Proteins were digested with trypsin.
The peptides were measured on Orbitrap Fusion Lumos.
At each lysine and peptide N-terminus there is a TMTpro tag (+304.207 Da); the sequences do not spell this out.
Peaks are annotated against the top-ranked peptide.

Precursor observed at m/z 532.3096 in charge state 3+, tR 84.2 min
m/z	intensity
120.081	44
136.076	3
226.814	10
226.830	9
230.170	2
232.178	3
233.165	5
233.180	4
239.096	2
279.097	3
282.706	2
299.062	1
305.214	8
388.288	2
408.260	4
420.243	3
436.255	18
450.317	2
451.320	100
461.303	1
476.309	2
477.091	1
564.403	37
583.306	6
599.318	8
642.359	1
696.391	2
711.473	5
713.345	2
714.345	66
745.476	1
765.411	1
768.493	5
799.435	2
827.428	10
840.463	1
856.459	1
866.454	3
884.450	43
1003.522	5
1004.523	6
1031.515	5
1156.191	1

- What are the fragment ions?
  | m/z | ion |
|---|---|
| 451.32 | y1 |
| 564.40 | y2 |
| 282.71 | y2^2+ |
| 711.47 | y3 |
| 768.49 | y4 |
| 436.26 | b1 |
| 599.32 | b2 |
| 714.35 | b3 |
| 827.43 | b4 |
| 884.45 | b5 |
| 1031.52 | b6 |
| 408.26 | a1 |
| 799.44 | a4 |
| 856.46 | a5 |
| 1003.52 | a6 |
| 279.10 | int(YD) |
| 120.08 | Imm-F |
| 136.08 | Imm-Y |
| 305.21 | tag ion |
| 1004.52 | a6 M+1 |

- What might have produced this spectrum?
  MYDLGFIK (99%)

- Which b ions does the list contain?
  b1, b2, b3, b4, b5 and b6.

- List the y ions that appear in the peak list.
  y1, y2, y3 and y4.

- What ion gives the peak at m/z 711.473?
  That peak, m/z 711.473, is y3: the last 3 residues (FIK), charge 1+.

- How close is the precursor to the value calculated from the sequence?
  -1.0 ppm, based on a calculated m/z of 532.3101.